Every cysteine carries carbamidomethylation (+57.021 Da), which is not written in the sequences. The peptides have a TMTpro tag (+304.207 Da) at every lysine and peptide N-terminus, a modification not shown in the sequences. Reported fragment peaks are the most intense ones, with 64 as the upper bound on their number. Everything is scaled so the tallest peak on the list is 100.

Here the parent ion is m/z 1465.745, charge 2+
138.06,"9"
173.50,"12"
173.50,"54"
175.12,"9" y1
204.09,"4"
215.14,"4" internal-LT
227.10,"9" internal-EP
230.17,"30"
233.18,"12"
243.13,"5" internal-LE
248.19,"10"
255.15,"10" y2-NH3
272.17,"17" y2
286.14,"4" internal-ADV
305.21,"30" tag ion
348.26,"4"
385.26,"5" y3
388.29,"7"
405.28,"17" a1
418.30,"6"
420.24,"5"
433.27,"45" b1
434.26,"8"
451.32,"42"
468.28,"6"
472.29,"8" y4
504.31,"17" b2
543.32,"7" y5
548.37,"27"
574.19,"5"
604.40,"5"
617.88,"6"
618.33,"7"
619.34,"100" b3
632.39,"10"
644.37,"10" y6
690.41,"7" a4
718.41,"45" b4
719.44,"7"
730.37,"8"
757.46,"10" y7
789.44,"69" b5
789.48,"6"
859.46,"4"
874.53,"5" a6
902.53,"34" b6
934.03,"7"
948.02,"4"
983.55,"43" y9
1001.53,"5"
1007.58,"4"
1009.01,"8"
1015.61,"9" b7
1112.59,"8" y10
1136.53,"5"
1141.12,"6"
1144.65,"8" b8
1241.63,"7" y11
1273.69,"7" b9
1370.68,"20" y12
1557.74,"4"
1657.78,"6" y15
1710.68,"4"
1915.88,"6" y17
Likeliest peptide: QADVALLEETADEEEPELTASLPR
Probability correct: 99%
Mods: only the fixed ones; Chemical formula: C119[13C]7H205N29[15N]2O48; Theoretical neutral mass: 2929.4729 Da; Matched intensity: 63%; Cleavages seen: 20 of 23; From protein: E3 ubiquitin-protein ligase TRIM32 (Trim32, Q66H79); Measured neutral mass: 2929.475 Da; Order not fixed by the main ion series: T10-D12, P16-E17

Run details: The biological material was derived from Rattus norvegicus. Conditions of this sample: material: whole brain. Proteolysis was carried out with trypsin. Data were collected with HCD fragmentation on Orbitrap Fusion.